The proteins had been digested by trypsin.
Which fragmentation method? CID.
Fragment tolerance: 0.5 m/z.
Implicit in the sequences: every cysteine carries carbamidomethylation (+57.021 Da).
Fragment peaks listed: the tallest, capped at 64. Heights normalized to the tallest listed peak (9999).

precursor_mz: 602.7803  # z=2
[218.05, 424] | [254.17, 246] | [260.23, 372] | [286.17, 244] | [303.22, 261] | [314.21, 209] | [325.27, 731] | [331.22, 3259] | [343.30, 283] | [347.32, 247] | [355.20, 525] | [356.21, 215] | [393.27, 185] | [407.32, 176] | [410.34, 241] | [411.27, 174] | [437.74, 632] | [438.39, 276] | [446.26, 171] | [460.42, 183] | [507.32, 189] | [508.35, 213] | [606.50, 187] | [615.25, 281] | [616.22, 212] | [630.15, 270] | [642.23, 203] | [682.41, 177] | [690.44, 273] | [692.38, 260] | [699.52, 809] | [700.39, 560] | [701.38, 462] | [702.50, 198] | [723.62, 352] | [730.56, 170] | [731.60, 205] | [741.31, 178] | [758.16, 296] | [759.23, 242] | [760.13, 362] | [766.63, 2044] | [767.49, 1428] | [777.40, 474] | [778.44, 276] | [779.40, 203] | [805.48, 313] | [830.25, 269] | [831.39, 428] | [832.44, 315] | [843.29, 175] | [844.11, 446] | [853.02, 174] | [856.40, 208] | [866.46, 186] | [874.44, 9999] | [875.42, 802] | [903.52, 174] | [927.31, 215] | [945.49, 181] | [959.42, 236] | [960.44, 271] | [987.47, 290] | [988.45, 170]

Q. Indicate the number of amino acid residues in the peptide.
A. The peptide has 11 residues.

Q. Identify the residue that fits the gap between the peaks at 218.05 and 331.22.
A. The residue matching the gap of 113.17 is leucine or isoleucine (L/I), residue mass 113.08.

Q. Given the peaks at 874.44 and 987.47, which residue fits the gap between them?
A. Delta = 113.03; match: leucine or isoleucine (L/I) (residue mass 113.08).

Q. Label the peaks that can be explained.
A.
  260.23 y2 +LK
  446.26 y4 +GE
  690.44 y6 +DE
  777.40 y7 +S
  874.44 y8 +P
  437.74 y8++
  987.47 y9 +L
  218.05 b2 +CG
  331.22 b3 +L
  856.40 y8-H2O
  410.34 b4-H2O
  741.31 b7-H2O
  927.31 b9-H2O
  303.22 a3
  778.44 y7 isotope
  875.42 y8 isotope
  988.45 y9 isotope

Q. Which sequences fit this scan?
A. CGLPSDEGELK
Reliability: confident

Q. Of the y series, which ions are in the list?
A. y2, y4, y6, y7, y8 and y9.

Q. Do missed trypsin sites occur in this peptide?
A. No, none.